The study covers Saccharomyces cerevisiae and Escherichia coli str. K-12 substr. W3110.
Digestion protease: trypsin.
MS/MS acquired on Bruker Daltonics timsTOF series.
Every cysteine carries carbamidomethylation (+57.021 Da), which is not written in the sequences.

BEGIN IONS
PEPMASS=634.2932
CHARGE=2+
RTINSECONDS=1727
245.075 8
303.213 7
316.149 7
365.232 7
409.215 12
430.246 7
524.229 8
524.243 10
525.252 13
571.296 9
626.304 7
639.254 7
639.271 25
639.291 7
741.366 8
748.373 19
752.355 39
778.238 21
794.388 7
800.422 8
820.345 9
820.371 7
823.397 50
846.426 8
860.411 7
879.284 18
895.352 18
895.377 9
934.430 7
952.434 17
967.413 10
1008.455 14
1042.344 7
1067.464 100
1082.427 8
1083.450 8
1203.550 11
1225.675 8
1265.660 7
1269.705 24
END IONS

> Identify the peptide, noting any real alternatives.
SIDEALDDYAR
Certainty: firm
Runners-up: none in contention

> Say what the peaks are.
1067.464 y9; 823.397 y7; 752.355 y6; 639.271 y5; 952.434 y8; 409.215 y3; 524.243 y4; 245.075 int. DE; 934.430 y8-18; 316.149 b3